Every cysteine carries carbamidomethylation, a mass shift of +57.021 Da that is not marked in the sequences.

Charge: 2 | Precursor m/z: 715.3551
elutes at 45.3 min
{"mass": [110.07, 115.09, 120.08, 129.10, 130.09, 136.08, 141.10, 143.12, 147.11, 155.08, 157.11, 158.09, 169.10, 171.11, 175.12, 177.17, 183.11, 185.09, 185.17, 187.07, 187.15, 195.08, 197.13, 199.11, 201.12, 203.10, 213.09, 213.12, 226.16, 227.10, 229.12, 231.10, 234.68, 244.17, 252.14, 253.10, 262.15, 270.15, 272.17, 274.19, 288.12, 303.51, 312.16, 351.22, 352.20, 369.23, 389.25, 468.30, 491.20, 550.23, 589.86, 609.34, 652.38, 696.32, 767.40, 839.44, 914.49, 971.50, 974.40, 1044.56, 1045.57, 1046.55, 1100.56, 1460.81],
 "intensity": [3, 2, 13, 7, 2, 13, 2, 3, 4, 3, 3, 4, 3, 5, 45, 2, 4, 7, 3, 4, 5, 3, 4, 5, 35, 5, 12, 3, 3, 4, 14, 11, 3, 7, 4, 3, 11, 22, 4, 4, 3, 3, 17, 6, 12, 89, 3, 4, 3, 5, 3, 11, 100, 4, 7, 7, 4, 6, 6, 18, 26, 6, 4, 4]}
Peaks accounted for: 120.08 = imm F, 157.11 = y1-H2O+, 158.09 = y1-NH3+, 175.12 = y1+, 185.09 = internal PS, 187.07 = internal EG, 197.13 = internal VP, 201.12 = a2+, 203.10 = internal TE-CO, 213.09 = internal DP, 229.12 = b2+, 231.10 = internal TE, 272.17 = y2+, 288.12 = internal TEG, 312.16 = b3-H2O+, 351.22 = y3-H2O+, 352.20 = y3-NH3+, 369.23 = y3+, 468.30 = y4+, 652.38 = y6+, 767.40 = y7+, 914.49 = y8+, 971.50 = y9+
Plausible peptides:
- DLTEGFDPSVPPR (99%)
Mods: none
Precursor mass error: +5.0 ppm
Cleavages seen: 9 of 12
Species: Homo sapiens
Measured neutral mass: 1428.696 Da

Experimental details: Source species: Homo sapiens. Fragmentation mode: HCD.